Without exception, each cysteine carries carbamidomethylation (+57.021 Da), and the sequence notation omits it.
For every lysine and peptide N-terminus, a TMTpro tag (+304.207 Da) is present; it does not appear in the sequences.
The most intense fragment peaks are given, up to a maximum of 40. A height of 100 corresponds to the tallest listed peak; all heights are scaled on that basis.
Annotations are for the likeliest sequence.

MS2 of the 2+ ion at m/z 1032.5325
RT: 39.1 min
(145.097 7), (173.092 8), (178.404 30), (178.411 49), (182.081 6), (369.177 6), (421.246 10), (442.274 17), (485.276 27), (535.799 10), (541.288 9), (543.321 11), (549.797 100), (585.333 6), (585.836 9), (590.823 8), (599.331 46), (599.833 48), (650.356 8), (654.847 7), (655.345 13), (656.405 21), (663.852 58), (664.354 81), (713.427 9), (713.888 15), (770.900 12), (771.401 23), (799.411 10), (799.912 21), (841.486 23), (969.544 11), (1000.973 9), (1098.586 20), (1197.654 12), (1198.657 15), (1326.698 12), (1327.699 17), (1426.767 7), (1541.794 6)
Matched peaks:
182.081 → y1+
442.274 → b1+
543.321 → b2+
590.823 → b8-NH3++
599.331 → b8++
599.833 → b8++ 13C
654.847 → b9-H2O++
655.345 → b9-NH3++
656.405 → b3+
663.852 → b9++
664.354 → b9++ 13C
713.427 → b4+
770.900 → b11++
799.411 → b12++
841.486 → b5+
969.544 → b6+
1098.586 → b7+
1197.654 → b8+
1198.657 → b8+ 13C
1326.698 → b9+
1327.699 → b9+ 13C
Rank 1: HTLGQQEVEVDGLTAY
Confidence in the match: high
Bonds covered: 12 of 15 | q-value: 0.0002 | Protein match: N-acetylglucosamine-6-phosphate deacetylase (AMDHD2, Q9Y303) | Residues: 306-321 | Organism: Homo sapiens | Measured neutral mass: 2063.050 Da

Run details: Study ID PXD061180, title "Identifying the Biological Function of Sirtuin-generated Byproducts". The sample was prepared from Homo sapiens. Recorded for this sample: strain: HCT116; material: cell lysate; extract: soluble fraction after 48-58 °C heat gradient; multiplexed treatments: water control, O-acetyl-ADP-ribose, ADP-ribose, nicotinamide, NAD, AMP (1 mM each). The protease used was trypsin. Data were collected with HCD fragmentation on Orbitrap Fusion Lumos.